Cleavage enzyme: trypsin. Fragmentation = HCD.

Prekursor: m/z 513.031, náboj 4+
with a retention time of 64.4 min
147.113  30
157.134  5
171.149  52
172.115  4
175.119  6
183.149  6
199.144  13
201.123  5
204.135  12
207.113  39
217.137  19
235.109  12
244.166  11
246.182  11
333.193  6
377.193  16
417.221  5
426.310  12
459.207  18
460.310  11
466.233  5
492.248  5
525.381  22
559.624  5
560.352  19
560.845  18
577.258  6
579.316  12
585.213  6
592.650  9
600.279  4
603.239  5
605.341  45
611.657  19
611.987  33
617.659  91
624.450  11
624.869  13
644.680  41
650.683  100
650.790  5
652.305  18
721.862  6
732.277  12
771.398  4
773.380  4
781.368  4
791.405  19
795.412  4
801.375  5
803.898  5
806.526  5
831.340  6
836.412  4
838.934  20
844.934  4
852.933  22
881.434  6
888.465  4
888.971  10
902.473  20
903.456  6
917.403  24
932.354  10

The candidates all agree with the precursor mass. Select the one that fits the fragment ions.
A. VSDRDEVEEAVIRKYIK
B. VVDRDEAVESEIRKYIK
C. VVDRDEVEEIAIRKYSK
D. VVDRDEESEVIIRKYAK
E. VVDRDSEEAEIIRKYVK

It's E: VVDRDSEEAEIIRKYVK.

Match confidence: firm
Identified fragments:
* 650.68 = y16^3
* 617.66 = y15^3
* 171.15 = a2
* 147.11 = y1
* 902.47 = b15^2
* 560.35 = y9^2
* 624.87 = y10^2
* 199.14 = b2
* 579.32 = y14^3
* 246.18 = y2
* 460.31 = y7^2
* 801.38 = b7
* 806.53 = y6
* 773.38 = a7